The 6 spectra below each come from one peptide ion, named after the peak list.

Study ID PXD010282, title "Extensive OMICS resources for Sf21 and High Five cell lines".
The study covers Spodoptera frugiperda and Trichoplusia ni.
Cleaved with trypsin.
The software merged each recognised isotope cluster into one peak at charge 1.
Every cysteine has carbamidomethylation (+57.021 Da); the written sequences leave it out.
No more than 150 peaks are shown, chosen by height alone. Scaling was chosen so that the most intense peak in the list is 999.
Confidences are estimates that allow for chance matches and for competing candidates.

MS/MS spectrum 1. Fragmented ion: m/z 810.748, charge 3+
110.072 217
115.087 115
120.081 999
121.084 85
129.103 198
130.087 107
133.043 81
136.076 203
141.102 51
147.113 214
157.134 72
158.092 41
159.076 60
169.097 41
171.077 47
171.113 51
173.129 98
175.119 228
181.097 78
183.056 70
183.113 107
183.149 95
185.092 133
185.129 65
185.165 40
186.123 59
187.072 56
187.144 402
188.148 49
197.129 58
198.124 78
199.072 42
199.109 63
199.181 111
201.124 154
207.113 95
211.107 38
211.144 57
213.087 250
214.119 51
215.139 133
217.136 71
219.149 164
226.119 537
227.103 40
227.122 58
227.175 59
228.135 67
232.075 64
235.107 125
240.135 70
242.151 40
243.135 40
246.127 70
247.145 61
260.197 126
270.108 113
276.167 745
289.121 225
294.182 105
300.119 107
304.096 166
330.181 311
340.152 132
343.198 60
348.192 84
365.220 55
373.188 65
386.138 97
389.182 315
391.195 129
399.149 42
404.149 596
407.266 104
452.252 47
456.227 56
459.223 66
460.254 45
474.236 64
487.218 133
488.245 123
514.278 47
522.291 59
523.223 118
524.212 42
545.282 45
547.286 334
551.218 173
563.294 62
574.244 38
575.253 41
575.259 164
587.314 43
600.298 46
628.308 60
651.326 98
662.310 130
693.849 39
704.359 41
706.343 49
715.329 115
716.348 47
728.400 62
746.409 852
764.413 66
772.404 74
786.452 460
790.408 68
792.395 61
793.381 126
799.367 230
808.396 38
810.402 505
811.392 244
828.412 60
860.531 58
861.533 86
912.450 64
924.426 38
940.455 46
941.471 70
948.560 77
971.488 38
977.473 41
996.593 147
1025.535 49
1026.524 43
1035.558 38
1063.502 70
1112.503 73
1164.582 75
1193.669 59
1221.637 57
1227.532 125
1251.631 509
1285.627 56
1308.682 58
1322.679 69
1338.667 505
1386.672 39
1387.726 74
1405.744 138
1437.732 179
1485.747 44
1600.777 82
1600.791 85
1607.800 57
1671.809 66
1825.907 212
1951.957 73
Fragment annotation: 110.072 = imm(H); 120.081 = imm(F); 121.084 = imm(F) M+1; 136.076 = imm(Y); 158.092 = y1-NH3+; 173.129 = a2+; 175.119 = y1+; 183.113 = b2-H2O+; 201.124 = b2+; 276.167 = y2+; 330.181 = b3-H2O+; 348.192 = b3+; 389.182 = internal PQY; 391.195 = y3+; 547.286 = y5+; 587.314 = b6-H2O+; 662.310 = y6+; 792.395 = y14-NH3++; 799.367 = y7+; 912.450 = y8+; 1025.535 = y9+; 1251.631 = y11+; 1338.667 = y12+; 1437.732 = y13+; 1600.791 = y14+; 1825.907 = y16+
Putative peptide: ISFVGTPQYVSPELLHDGVDTR (very high)

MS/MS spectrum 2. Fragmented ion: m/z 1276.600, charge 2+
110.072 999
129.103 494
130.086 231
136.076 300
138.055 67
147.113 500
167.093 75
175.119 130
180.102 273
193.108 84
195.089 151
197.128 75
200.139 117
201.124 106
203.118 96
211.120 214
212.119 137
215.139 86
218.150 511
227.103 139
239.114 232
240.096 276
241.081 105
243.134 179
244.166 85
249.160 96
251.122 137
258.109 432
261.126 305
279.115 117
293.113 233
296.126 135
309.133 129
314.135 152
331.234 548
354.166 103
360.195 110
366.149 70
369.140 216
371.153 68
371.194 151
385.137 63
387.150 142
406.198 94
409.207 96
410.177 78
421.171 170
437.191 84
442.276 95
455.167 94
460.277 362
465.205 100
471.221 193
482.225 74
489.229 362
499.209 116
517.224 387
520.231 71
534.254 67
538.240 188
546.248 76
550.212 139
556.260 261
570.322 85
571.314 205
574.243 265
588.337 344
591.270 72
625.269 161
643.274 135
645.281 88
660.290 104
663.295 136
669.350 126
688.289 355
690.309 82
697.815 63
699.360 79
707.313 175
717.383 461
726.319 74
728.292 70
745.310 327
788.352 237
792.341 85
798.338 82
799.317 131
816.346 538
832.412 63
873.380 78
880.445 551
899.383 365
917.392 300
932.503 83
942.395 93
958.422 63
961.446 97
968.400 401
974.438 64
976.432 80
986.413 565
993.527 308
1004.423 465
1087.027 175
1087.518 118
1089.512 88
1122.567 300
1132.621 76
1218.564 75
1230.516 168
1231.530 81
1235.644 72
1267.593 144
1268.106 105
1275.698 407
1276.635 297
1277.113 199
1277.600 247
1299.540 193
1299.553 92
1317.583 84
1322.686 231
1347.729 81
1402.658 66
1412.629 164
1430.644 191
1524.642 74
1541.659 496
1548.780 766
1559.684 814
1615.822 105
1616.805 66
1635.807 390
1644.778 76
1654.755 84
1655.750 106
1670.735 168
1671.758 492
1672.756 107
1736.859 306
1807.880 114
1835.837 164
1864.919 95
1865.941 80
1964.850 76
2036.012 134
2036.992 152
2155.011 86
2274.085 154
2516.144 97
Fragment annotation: 110.072 = imm(H); 129.103 = y1-H2O+; 130.086 = y1-NH3+; 136.076 = imm(Y); 147.113 = y1+; 167.093 = internal HG-CO; 195.089 = internal HG; 200.139 = y2-H2O+; 201.124 = y2-NH3+; 211.120 = internal TH-CO; 215.139 = internal LE-CO; 218.150 = y2+; 227.103 = internal PE; 239.114 = internal TH; 240.096 = internal EQ-H2O; 243.134 = internal LE; 251.122 = a2+; 258.109 = internal EQ; 279.115 = b2+; 293.113 = internal YE; 296.126 = internal SPE-H2O; 309.133 = internal HGN; 314.135 = internal SPE; 331.234 = y3+; 366.149 = internal HGNG; 369.140 = internal EQE-H2O; 371.194 = internal QEL; 387.150 = internal EQE; 406.198 = internal ELY; 410.177 = internal THGN; 421.171 = internal YEQ; 460.277 = y4+; 489.229 = a4+; 499.209 = b4-H2O+; 517.224 = b4+; 534.254 = internal LYEQ; 546.248 = a5+; 550.212 = internal YEQE; 556.260 = internal PESLE; 570.322 = y5-H2O+; 571.314 = y5-NH3+; 574.243 = b5+; 588.337 = y5+; 660.290 = a6+; 669.350 = internal PESLEL; 688.289 = b6+; 699.360 = y6-H2O+; 707.313 = b14-NH3++; 717.383 = y6+; 728.292 = b7-NH3+; 745.310 = b7+; 788.352 = a8+; 798.338 = b8-H2O+; 799.317 = b8-NH3+; 816.346 = b8+; 880.445 = y7+; 899.383 = b9-H2O+; 917.392 = b9+; 974.438 = b18-NH3++; 976.432 = a10+; 986.413 = b10-H2O+; 993.527 = y8+; 1004.423 = b10+; 1087.027 = y20++; 1122.567 = y9+; 1230.516 = b12+; 1231.530 = b12+ M+1; 1235.644 = y10+; 1267.593 = precursor-H2O++; 1299.540 = b13-H2O+; 1322.686 = y11+; 1412.629 = b14-H2O+; 1430.644 = b14+; 1541.659 = b15-H2O+; 1548.780 = y13+; 1559.684 = b15+; 1635.807 = y14+; 1654.755 = b16-H2O+; 1655.750 = b16-NH3+; 1736.859 = y15+; 1807.880 = y16+; 1835.837 = b17+; 1864.919 = y17+; 1964.850 = b18+; 2155.011 = y20-H2O+; 2274.085 = y21+
Putative peptide: FMTHGNGATSPESLELYEQELAK (very high)

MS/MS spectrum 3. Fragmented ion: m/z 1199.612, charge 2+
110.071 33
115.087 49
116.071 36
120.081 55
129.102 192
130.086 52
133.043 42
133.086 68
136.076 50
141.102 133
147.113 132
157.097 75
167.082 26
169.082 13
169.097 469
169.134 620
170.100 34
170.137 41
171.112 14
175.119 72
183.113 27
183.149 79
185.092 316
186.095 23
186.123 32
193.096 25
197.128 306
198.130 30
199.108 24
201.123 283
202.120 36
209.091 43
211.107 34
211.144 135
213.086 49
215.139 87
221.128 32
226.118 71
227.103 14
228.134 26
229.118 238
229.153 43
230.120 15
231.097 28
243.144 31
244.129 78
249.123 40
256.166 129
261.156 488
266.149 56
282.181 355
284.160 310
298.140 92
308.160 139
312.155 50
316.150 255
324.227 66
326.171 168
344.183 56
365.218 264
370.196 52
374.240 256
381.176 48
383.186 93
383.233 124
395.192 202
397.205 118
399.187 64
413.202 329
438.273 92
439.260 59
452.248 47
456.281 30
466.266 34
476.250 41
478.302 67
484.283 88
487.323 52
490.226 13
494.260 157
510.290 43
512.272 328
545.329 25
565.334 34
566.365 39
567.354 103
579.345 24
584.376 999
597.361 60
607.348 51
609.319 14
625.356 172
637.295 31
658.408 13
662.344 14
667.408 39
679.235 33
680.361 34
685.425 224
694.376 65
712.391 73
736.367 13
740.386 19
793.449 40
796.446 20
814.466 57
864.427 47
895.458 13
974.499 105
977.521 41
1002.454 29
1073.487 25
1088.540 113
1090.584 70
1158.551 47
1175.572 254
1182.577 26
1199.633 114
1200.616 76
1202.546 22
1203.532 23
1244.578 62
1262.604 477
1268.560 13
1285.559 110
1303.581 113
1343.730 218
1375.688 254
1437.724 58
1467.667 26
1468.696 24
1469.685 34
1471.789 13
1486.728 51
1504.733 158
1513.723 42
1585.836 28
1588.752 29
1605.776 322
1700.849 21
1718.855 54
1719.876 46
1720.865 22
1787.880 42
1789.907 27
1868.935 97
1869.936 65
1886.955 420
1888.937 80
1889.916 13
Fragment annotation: 129.102 = y1-H2O+; 130.086 = y1-NH3+; 133.043 = imm(C(cam)); 141.102 = internal PA-CO; 147.113 = y1+; 157.097 = internal SP-CO; 167.082 = internal SP-H2O; 169.097 = internal PA; 169.134 = internal PV-CO; 170.100 = internal PA M+1; 170.137 = internal PV-CO M+1; 171.112 = internal TP-CO; 183.149 = internal PL-CO; 185.092 = internal SP; 186.095 = internal SP M+1; 197.128 = internal PV; 198.130 = internal PV M+1; 199.108 = internal TP; 201.123 = a2+; 211.107 = b2-H2O+; 211.144 = internal PL; 213.086 = internal TE-H2O; 215.139 = internal LT; 228.134 = internal LN; 229.118 = b2+; 230.120 = b2+ M+1; 231.097 = internal TE; 243.144 = y2-H2O+; 244.129 = y2-NH3+; 261.156 = y2+; 266.149 = internal SPV-H2O; 282.181 = internal PAL; 284.160 = internal SPV; 298.140 = b3-H2O+; 316.150 = b3+; 324.227 = internal PLL; 326.171 = internal LTE-H2O; 344.183 = internal LTE; 365.218 = internal PVPA; 374.240 = y3+; 395.192 = b4-H2O+; 413.202 = b4+; 438.273 = internal PLLN; 478.302 = internal PVPAL; 487.323 = y4+; 494.260 = b5-H2O+; 512.272 = b5+; 567.354 = y5-NH3+; 584.376 = y5+; 609.319 = b6+; 625.356 = internal PALTEL; 662.344 = b7-H2O+; 667.408 = y6-H2O+; 680.361 = b7+; 685.425 = y6+; 793.449 = b8+; 814.466 = y7+; 895.458 = y16++; 974.499 = y8+; 1088.540 = y9+; 1158.551 = y10-NH3+; 1175.572 = y10+; 1262.604 = y11+; 1375.688 = y12+; 1486.728 = y13-H2O+; 1504.733 = y13+; 1588.752 = y14-NH3+; 1605.776 = y14+; 1700.849 = y15-H2O+; 1718.855 = y15+; 1789.907 = y16+; 1868.935 = y17-H2O+; 1869.936 = y17-H2O+ M+1; 1886.955 = y17+
Putative peptide: DISPVPALTELSSNCETPLLNK (very high)

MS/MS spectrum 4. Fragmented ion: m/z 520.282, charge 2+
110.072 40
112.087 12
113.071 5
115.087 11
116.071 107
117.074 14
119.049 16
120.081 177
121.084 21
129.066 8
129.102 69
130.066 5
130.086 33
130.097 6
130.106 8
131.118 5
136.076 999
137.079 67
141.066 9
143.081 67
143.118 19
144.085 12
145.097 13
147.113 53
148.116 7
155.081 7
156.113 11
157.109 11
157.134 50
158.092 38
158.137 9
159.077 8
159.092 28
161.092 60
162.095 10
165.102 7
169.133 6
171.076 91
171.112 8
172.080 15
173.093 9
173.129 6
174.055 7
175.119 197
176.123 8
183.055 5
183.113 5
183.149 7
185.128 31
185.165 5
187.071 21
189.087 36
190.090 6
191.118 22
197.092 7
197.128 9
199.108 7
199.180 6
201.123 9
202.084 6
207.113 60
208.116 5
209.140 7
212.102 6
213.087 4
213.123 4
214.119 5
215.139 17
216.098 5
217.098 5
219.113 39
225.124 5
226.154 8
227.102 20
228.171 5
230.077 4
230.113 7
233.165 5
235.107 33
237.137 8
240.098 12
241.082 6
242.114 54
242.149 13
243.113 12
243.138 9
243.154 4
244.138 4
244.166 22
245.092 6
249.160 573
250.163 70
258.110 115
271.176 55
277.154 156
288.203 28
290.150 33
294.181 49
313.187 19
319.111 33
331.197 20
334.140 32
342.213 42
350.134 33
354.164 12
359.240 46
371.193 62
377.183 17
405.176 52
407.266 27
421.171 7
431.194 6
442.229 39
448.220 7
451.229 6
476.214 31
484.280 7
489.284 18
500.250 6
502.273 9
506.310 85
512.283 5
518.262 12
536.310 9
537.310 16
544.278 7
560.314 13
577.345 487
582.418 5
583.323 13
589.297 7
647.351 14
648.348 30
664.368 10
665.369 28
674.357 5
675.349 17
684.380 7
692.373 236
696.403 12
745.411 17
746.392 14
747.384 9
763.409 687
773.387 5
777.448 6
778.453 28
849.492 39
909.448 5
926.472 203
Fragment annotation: 112.087 = imm(R-NH3); 120.081 = imm(F); 121.084 = imm(F) M+1; 136.076 = imm(Y); 137.079 = imm(Y) M+1; 157.109 = y1-H2O+; 157.134 = internal AL-CO; 158.092 = y1-NH3+; 158.137 = internal AL-CO M+1; 159.077 = internal AD-CO; 175.119 = y1+; 176.123 = y1+ M+1; 185.128 = internal AL; 187.071 = internal AD; 191.118 = internal AF-CO; 207.113 = internal YA-CO; 208.116 = internal YA-CO M+1; 219.113 = internal AF; 235.107 = internal YA; 249.160 = a2+; 250.163 = a2+ M+1; 258.110 = internal ADA; 271.176 = y2-NH3+; 277.154 = b2+; 288.203 = y2+; 290.150 = internal AFA; 334.140 = internal DAF; 342.213 = y3-NH3+; 350.134 = internal YAD; 359.240 = y3+; 405.176 = internal ADAF; 421.171 = internal YADA; 489.284 = y4-NH3+; 506.310 = y4+; 560.314 = y5-NH3+; 577.345 = y5+; 674.357 = y6-H2O+; 675.349 = y6-NH3+; 692.373 = y6+; 763.409 = y7+; 909.448 = y8-NH3+; 926.472 = y8+
Putative peptide: LYADAFALR (very high)

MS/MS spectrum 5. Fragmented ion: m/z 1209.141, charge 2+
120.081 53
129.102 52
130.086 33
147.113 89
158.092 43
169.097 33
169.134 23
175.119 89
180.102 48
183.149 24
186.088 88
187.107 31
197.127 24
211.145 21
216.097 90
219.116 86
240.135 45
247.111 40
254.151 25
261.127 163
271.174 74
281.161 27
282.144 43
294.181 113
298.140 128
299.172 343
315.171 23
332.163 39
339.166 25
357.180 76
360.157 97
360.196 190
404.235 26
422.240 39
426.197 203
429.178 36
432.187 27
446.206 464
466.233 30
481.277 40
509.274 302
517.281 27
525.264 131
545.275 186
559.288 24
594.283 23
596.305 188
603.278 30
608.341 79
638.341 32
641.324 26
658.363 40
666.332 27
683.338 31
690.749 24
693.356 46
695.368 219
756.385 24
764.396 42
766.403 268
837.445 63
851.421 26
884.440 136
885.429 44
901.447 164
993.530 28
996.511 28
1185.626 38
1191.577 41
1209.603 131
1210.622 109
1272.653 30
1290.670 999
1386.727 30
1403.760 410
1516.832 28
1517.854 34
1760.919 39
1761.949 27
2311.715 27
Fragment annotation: 120.081 = imm(F); 129.102 = y1-H2O+; 130.086 = y1-NH3+; 147.113 = y1+; 158.092 = a2+; 169.097 = internal PA; 183.149 = internal LP-CO; 186.088 = b2+; 187.107 = internal SV; 211.145 = internal LP; 216.097 = internal SQ; 219.116 = internal M(+15.99)V-CO; 247.111 = internal M(+15.99)V; 261.127 = internal LM(+15.99); 271.174 = a3+; 281.161 = b3-H2O+; 282.144 = b3-NH3+; 294.181 = y2+; 298.140 = internal PAE; 299.172 = b3+; 332.163 = internal ALM(+15.99); 339.166 = internal LNE-H2O; 357.180 = internal LNE; 360.196 = internal LM(+15.99)V; 422.240 = y3+; 426.197 = internal PAEQ; 429.178 = b4-NH3+; 446.206 = b4+; 481.277 = b5-CH4SO+; 509.274 = y4+; 517.281 = a5+; 525.264 = internal PAEQV; 545.275 = b5+; 596.305 = internal PAEQVA; 608.341 = y5+; 658.363 = b6+; 695.368 = y6+; 766.403 = y7+; 837.445 = b8-CH4SO+; 901.447 = b8+; 993.530 = y9+; 996.511 = b9-H2O+; 1272.653 = y12-H2O+; 1290.670 = y12+; 1386.727 = y13-NH3+; 1403.760 = y13+; 1516.832 = y14+
Putative peptide: NALM(+15.99)VLNEILPAEQVASVSQFK (very high)

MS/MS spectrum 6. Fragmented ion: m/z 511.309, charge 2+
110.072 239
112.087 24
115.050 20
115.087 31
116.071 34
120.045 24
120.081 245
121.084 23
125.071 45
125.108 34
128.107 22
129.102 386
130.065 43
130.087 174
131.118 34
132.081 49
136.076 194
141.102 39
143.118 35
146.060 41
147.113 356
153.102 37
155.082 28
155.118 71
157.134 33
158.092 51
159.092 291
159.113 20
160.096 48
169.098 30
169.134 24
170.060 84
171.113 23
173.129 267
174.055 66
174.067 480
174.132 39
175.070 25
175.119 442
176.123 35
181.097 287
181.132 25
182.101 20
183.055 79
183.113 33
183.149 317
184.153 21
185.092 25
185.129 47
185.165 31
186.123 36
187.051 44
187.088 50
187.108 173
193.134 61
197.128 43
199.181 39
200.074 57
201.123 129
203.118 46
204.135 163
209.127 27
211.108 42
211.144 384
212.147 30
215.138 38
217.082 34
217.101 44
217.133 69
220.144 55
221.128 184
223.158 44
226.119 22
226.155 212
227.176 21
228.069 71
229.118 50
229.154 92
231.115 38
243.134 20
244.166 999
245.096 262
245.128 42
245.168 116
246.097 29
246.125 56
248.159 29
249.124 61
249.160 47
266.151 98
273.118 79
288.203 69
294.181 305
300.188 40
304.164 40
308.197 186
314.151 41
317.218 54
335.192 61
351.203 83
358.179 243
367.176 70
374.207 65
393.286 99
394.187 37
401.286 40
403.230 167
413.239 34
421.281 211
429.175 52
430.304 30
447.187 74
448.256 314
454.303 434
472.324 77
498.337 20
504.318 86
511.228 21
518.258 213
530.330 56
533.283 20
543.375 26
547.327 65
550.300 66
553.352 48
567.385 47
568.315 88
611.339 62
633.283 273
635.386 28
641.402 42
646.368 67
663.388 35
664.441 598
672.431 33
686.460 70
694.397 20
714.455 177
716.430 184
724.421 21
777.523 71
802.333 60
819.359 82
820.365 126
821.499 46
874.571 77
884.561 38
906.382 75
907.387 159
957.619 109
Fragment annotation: 129.102 = y1-H2O+; 130.087 = y1-NH3+; 147.113 = y1+; 181.097 = b2-CH4SO+; 182.101 = b2-CH4SO+ M+1; 217.101 = a2+; 226.155 = y2-H2O+; 244.166 = y2+; 245.096 = b2+; 245.168 = y2+ M+1; 246.097 = b2+ M+1; 294.181 = b3-CH4SO+; 308.197 = internal PLP; 358.179 = b3+; 421.281 = internal PLPL; 454.303 = y4+; 504.318 = b5-CH4SO+; 567.385 = y5+; 568.315 = b5+; 664.441 = y6+; 714.455 = b7-CH4SO+; 777.523 = y7+; 874.571 = y8+
Putative peptide: M(+15.99)PLPLPLPK (very high)